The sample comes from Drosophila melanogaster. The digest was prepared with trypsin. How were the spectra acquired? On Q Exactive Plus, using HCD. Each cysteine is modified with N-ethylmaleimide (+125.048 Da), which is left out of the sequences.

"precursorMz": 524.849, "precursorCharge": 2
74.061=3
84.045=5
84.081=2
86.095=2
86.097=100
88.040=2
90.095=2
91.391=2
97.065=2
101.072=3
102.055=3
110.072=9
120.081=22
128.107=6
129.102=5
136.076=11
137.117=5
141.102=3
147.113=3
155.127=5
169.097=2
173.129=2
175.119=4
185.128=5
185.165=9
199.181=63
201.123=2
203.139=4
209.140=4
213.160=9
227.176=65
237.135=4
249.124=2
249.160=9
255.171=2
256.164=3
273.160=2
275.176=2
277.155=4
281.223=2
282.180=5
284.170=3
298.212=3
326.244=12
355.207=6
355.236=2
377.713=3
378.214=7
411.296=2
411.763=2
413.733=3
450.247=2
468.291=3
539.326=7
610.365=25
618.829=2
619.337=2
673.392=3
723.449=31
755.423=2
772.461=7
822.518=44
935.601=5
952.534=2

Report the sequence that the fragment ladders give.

The neutral mass of the precursor (m/z 524.849, 2+) is 1047.683 Da.

y series from the C-terminal end, starting value H2O + H+ (19.018):
y1 155.127: +136.109 = K(+8.01)
y2 284.170: +129.043 = E
y3 355.207: +71.037 = A
y4 468.291: +113.084 = L/I
y5 539.326: +71.035 = A
y6 610.365: +71.039 = A
y7 723.449: +113.084 = L/I
y8 822.518: +99.069 = V
y9 935.601: +113.083 = L/I
Between the last y ion and the whole peptide (MH+): 113.09 = L/I

The b-ion series, read from the N-terminus, with a start of 1.007 (one proton):
b2 227.176: +226.169 = a gap consistent with L/I + L/I
b3 326.244: +99.068 = V

For the matched peptide, LLVLAALAEK[Label:13C(6)15N(2)], the calculated mass is 1047.678 Da. The ladders do not distinguish L from I.

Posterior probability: 0.99
Annotated peaks:
ion	m/z
E-H2O immonium	84.045
L/I immonium	86.097
E immonium	102.055
y1-H2O	137.117
y1	155.127
LA internal	185.128
LV-CO internal	185.165
a2	199.181
LV internal	213.160
b2	227.176
LAA internal	256.164
y2	284.170
b3	326.244
y3	355.207
VLAA internal	355.236
y8++	411.763
y4	468.291
y5	539.326
y6	610.365
y7	723.449
y8	822.518
y9	935.601